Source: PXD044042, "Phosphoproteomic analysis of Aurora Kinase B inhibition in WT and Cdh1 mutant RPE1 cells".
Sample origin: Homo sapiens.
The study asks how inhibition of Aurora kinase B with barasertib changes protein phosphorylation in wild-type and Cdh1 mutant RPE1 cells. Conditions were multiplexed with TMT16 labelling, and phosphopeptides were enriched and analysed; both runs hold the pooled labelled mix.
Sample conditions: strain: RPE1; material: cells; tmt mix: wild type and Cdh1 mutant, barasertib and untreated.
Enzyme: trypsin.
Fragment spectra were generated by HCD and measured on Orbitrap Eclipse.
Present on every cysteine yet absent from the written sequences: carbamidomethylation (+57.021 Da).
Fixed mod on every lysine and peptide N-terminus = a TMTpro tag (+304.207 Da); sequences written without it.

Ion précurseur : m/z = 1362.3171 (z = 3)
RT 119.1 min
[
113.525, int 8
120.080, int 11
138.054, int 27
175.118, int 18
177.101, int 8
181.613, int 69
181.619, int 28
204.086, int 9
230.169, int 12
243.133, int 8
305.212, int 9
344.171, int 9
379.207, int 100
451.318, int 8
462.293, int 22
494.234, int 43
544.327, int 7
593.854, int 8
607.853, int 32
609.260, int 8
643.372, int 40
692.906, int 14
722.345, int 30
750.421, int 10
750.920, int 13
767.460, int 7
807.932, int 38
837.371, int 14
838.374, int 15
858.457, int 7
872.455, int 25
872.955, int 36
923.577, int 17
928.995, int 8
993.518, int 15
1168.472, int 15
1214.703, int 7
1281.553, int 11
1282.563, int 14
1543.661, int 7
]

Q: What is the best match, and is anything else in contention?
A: KADYQAVDDEIEANLEEFDISEDDIDDGFR, probability 0.99

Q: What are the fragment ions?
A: 120.080: imm F, 175.118: y1, 243.133: internal EI, 305.212: intact tag, 379.207: y3, 462.293: b3^2, 494.234: y4, 607.853: b5^2, 609.260: y5, 643.372: b6^2, 692.906: b7^2, 722.345: y6, 750.421: b8^2, 750.920: b8^2+i, 807.932: b9^2, 837.371: y7, 838.374: y7+i, 872.455: b10^2, 872.955: b10^2+i, 923.577: b3, 928.995: b11^2, 993.518: b12^2, 1168.472: y10, 1214.703: b5, 1281.553: y11, 1282.563: y11+i, 1543.661: y13

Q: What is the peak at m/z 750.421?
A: The ion observed at m/z 750.421 is b8^2. It represents the first 8 residues (KADYQAVD), charge 2+.